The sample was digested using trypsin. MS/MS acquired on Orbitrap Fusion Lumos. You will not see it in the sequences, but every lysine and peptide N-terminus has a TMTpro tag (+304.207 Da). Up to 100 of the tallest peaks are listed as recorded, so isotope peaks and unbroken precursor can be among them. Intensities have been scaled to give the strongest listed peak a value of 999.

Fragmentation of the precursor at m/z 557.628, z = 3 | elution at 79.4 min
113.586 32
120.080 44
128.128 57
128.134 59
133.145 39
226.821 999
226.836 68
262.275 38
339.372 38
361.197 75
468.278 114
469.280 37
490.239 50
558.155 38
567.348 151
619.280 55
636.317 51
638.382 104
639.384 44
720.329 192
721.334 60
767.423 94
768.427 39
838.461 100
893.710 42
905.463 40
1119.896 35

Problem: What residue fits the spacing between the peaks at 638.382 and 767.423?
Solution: The peaks are 129.041 apart, matching glutamate (E) with residue mass 129.043.

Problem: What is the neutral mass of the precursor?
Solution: That works out to 1669.862 Da: (m/z − 1.00728) × 3.

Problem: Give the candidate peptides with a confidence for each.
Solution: YVAEAITEEWR
How sure: 99%
Next best: none

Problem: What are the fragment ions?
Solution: y2 361.197, y3 490.239, y4 619.280, y5 720.329, b1 468.278, b2 567.348, b3 638.382, b4 767.423, b5 838.461, reporter 128.128, reporter 128.134, reporter 133.145, b1 M+1 469.280, b3 M+1 639.384, y5 M+1 721.334, b4 M+1 768.427

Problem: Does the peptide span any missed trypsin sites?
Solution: No missed cleavages.

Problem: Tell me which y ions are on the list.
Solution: y2, y3, y4 and y5.

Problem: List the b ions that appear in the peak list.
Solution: b1, b2, b3, b4 and b5.